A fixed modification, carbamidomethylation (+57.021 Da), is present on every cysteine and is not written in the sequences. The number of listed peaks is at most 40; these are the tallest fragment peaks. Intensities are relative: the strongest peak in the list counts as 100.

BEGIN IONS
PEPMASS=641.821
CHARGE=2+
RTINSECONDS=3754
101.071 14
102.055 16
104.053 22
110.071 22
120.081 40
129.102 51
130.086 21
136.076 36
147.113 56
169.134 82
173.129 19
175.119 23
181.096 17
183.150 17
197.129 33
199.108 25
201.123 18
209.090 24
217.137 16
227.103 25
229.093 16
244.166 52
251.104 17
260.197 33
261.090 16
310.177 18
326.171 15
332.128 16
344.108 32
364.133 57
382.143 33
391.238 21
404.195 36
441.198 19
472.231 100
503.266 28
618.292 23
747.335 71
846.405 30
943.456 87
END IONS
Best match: EPLPVEDVCPK
Match confidence: 99%
PTMs: only the fixed ones
Molecular formula: C56H91N13O19S
Monoisotopic mass: 1281.6275 Da
Matched intensity: 61%
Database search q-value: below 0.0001
Organism: Homo sapiens
Precursor neutral mass: 1281.627 Da
Stretches of unproven order: E1-P2
Explained peaks:
- 102.055: a1
- 129.102: y1-H2O
- 130.086: y1-NH3
- 147.113: y1
- 169.134: int. PV-CO
- 197.129: int. PV
- 199.108: a2
- 209.090: b2-H2O
- 227.103: b2
- 244.166: y2
- 326.171: int. PVE
- 404.195: y3
- 441.198: int. PVED
- 472.231: y8++
- 503.266: y4
- 618.292: y5
- 747.335: y6
- 846.405: y7
- 943.456: y8

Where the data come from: The study covers Homo sapiens and Mus musculus. The digest was prepared with trypsin. Fragment spectra were generated by HCD and measured on Q Exactive.